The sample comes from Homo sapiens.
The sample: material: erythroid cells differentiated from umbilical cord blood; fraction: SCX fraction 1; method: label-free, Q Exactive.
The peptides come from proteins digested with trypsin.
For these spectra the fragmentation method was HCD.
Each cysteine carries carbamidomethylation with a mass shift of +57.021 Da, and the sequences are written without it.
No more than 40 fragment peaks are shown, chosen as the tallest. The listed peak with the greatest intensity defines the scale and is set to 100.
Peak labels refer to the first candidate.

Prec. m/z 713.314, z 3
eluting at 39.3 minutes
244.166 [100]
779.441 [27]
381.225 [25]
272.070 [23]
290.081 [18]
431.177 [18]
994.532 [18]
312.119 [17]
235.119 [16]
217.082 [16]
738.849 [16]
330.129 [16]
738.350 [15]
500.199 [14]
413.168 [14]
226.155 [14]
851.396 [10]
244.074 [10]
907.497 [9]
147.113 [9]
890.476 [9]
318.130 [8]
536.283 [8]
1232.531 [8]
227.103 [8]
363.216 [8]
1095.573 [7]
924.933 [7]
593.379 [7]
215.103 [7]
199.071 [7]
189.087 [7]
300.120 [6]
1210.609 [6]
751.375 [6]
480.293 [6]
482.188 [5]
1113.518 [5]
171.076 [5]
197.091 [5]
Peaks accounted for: {"y1 +K": 147.113, "y2 +P": 244.166, "y11": 1113.518, "y14 2+ +PHQ": 738.350, "y16 2+ +PE": 851.396, "y17 2+ +F": 924.933, "b2 +EC": 290.081, "y2-H2O": 226.155, "y7-H2O": 751.375, "b2-H2O": 272.070, "y14 2+ iso1": 738.849}
Putative peptide: ECFPEPHQETGGPQGQDPK
Assignment confidence: good
PTMs: only the fixed ones
Explained intensity: 41%